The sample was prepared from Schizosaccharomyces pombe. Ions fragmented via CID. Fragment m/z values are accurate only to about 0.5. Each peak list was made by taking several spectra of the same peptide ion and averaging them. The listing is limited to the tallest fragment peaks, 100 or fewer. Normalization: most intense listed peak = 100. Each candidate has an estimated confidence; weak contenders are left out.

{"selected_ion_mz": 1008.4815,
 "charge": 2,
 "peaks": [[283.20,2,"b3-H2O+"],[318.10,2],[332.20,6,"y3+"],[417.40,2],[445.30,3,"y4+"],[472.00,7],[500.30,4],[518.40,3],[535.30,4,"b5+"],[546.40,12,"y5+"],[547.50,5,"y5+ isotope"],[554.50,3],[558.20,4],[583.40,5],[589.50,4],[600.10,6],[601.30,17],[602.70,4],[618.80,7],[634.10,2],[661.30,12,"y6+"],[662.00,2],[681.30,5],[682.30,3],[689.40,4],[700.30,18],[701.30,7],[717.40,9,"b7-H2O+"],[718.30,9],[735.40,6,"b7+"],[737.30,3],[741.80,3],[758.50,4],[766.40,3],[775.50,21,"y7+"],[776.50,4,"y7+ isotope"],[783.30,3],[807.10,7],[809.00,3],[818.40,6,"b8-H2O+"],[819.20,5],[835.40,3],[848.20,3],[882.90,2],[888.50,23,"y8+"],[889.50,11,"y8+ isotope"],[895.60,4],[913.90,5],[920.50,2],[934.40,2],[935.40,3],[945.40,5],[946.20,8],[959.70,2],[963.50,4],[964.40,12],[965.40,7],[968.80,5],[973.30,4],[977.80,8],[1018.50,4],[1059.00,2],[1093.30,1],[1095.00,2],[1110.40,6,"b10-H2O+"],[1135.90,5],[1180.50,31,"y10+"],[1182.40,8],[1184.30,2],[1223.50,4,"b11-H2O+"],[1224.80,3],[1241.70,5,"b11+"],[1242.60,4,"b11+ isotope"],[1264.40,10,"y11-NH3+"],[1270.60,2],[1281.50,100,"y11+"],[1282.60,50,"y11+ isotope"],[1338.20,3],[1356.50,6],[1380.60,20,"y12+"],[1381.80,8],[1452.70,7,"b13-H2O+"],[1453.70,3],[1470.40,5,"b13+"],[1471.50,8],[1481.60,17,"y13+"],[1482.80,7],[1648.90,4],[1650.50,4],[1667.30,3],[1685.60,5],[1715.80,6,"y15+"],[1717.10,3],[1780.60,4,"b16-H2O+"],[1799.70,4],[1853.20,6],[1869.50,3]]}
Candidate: QGDSFTVTYELNDTLNAK
Conf.: confident, 99%
Next best: none found
Elemental formula: C87H134N22O33
Backbone bonds with an ion: 11 of 17
Source protein: Probable prefoldin subunit 3 (SPAC3H8.07c, Q10143)
Protein positions: 74-91
Taxon: Schizosaccharomyces pombe
Stretches of unproven order: Q1-D3, S4-F5, Y9-E10, N16-K18